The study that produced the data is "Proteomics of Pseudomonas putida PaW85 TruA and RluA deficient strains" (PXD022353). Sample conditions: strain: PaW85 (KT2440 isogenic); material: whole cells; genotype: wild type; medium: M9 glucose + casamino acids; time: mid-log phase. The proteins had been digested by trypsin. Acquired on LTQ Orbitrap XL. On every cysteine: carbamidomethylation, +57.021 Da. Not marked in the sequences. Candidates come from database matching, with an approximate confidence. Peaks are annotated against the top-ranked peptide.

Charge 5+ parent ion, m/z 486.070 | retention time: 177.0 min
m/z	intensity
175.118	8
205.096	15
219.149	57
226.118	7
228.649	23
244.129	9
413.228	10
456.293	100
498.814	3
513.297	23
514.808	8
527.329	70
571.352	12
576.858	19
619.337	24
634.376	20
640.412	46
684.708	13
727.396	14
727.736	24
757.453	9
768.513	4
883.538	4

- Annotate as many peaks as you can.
  y(1) 175.12, y(4) 456.29, y(4)²⁺ 228.65, y(5) 527.33, y(6) 640.41, y(7) 768.51, y(8) 883.54, y(9)²⁺ 498.81, y(11)²⁺ 576.86, y(12)²⁺ 634.38, y(14)²⁺ 757.45, y(19)³⁺ 684.71, y(21)³⁺ 727.40, a(2) 219.15, int FG 205.10, int DK 244.13, int HKF 413.23, y(21)³⁺ iso1 727.74

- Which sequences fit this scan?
  VFGATDGHKFVN[Deamidated]GVLDKLAPALR - 0.95

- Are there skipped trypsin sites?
  The number of missed sites is 2: after K9 and K17.

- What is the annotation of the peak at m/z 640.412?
  For m/z 640.412, the assignment is y(6): the last 6 residues (LAPALR), charge 1+.

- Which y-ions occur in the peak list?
  y1, y4, y5, y6, y7, y8, y9, y11, y12, y14, y19 and y21.